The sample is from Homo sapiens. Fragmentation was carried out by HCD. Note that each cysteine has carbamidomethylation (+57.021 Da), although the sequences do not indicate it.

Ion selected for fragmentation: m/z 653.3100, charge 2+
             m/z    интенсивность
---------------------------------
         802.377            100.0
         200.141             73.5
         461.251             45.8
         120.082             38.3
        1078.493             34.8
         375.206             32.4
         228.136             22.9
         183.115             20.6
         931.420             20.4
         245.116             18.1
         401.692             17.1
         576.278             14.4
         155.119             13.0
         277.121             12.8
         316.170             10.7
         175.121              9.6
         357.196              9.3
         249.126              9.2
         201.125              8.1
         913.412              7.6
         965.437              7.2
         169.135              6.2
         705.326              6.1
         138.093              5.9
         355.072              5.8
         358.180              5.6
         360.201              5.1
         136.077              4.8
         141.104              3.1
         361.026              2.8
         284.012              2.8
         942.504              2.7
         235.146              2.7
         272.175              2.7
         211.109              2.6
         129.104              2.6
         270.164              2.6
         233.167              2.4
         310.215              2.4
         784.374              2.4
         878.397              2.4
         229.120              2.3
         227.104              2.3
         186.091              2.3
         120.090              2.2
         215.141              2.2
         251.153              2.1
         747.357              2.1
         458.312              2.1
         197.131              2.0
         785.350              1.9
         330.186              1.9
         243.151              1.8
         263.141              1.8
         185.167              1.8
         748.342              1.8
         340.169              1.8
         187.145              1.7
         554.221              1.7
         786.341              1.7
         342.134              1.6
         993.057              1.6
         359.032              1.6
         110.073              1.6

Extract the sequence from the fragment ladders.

The precursor, m/z 653.3100 with charge state 2+, has neutral mass 1304.605 Da.

y ions, from the C-terminus, starting at water plus a proton (19.018):
y1 175.121: +156.103 = R
y3 360.201: +185.080 = a gap that could be A + N, or G + Q
y4 461.251: +101.050 = T
y5 576.278: +115.027 = D
y6 705.326: +129.048 = E
y7 802.377: +97.051 = P
y8 931.420: +129.043 = E
y9 1078.493: +147.073 = F
Delta mass, final y ion to intact peptide (MH+): 227.12 = a gap that could be A + R, or L/I + N, or Q + V

b ions in order from the N-terminus, measured from a proton (1.007):
b2 228.136: +227.129 = a gap that could be A + R, or L/I + N, or Q + V
b3 375.206: +147.070 = F

These steps get as far as (227.129 Da)FEPEDT(185.080 Da)R, leaving the gaps open.

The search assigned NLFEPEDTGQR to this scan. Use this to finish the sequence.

NL accounts for the 227.129 gap (calc. 227.127).
GQ accounts for the 185.080 gap (calc. 185.080).
Total: 1304.600 Da calculated, 1304.605 Da from the precursor.

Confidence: almost certain
Peak labels: 120.082 Imm-F, 175.121 y1+, 186.091 int GQ, 200.141 a2+, 211.109 b2-NH3+, 227.104 int EP, 228.136 b2+, 249.126 int FE-CO, 277.121 int FE, 342.134 int PED, 357.196 b3-H2O+, 358.180 b3-NH3+, 360.201 y3+, 375.206 b3+, 401.692 y7++, 461.251 y4+, 576.278 y5+, 705.326 y6+, 785.350 y7-NH3+, 802.377 y7+, 913.412 y8-H2O+, 931.420 y8+, 1078.493 y9+